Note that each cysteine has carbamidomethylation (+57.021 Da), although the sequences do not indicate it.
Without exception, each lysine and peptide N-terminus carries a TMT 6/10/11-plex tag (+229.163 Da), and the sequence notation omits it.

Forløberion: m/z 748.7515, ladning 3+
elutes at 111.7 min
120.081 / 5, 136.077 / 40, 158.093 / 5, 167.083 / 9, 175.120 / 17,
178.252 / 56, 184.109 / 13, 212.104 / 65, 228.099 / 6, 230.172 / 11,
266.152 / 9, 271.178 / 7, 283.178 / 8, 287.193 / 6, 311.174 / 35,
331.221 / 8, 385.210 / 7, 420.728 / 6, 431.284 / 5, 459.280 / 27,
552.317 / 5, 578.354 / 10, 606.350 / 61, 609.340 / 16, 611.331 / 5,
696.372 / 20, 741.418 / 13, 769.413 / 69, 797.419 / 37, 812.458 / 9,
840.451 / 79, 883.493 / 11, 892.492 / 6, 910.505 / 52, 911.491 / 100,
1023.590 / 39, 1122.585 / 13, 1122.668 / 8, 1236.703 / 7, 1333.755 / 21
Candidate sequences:
1) TGAFYAAPNVILTSGTYLR	99%
Monoisotopic mass: 2243.2153 Da
Error: +7.7 ppm
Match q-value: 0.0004
Protein match: tRNA uridine 5-carboxymethylaminomethyl modification enzyme MnmG (mnmG, B8G0L2)
Protein positions: 143-161
Species: Desulfitobacterium hafniense
Precursor neutral mass: 2243.233 Da
Stretches of unproven order: G2-A3, T16-L18
Peak annotations:
120.081 / 5 imm F, 136.077 / 40 imm Y, 158.093 / 5 y1-17, 167.083 / 9 unassigned, 175.120 / 17 y1,
178.252 / 56 unassigned, 184.109 / 13 PN-28 internal, 212.104 / 65 PN internal, 228.099 / 6 unassigned, 230.172 / 11 intact tag,
266.152 / 9 unassigned, 271.178 / 7 y2-17, 283.178 / 8 unassigned, 287.193 / 6 unassigned, 311.174 / 35 PNV internal,
331.221 / 8 b1, 385.210 / 7 unassigned, 420.728 / 6 unassigned, 431.284 / 5 a3, 459.280 / 27 b3,
552.317 / 5 y4, 578.354 / 10 a4, 606.350 / 61 b4, 609.340 / 16 y5, 611.331 / 5 unassigned,
696.372 / 20 y6, 741.418 / 13 a5, 769.413 / 69 b5, 797.419 / 37 y7, 812.458 / 9 a6,
840.451 / 79 b6, 883.493 / 11 a7, 892.492 / 6 y8-18, 910.505 / 52 y8, 911.491 / 100 b7,
1023.590 / 39 y9, 1122.585 / 13 b9, 1122.668 / 8 y10, 1236.703 / 7 y11, 1333.755 / 21 y12

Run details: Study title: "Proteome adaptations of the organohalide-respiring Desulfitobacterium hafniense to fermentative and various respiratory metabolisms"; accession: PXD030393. Organism of origin: Desulfitobacterium hafniense DCB-2. Conditions of this sample: strain: DCB-2; material: cells; extract: OFF-Gel peptide fraction; fraction: 12. Peptides were generated by digestion with trypsin. For these measurements the instrument was Orbitrap Fusion Lumos and fragmentation was done by HCD.